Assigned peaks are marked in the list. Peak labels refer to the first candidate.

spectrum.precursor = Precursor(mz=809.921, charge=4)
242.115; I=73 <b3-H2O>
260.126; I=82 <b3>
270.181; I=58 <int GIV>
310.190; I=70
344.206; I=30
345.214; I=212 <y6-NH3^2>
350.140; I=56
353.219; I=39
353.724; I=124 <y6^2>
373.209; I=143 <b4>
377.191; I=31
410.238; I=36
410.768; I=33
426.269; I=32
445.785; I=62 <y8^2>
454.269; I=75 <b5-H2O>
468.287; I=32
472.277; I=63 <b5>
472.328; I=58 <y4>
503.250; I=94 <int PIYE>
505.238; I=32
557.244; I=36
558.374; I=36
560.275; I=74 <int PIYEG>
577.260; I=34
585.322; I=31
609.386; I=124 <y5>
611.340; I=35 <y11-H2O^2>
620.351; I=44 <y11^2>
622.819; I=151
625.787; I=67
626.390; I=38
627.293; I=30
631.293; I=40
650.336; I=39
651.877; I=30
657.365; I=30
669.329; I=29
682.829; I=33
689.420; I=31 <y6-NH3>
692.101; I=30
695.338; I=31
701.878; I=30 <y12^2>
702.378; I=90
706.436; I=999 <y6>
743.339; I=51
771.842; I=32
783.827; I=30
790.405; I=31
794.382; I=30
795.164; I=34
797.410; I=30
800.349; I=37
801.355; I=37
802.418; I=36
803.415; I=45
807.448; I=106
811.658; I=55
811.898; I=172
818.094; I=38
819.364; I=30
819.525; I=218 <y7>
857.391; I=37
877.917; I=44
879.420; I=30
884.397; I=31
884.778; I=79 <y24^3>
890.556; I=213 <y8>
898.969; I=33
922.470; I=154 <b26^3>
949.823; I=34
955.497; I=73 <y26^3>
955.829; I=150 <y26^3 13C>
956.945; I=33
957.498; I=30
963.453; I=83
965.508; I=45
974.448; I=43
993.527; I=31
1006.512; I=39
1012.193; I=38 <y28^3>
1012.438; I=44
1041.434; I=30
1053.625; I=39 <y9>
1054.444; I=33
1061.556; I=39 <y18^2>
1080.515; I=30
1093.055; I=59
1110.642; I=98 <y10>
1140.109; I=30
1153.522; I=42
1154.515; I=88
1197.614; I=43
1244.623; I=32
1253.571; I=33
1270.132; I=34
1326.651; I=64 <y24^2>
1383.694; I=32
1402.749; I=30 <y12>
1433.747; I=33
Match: TTGIVLDSGDGVTH[+57.0215]DVPIYEGYALPHAILR, 50%; or TTGIVLDSGDGVTHD[+57.0215]VPIYEGYALPHAILR, 10%
Observed mass: 3235.655 Da

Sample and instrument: Species of origin: Adineta vaga. enzyme=trypsin. Mass spectrometer: timsTOF Pro.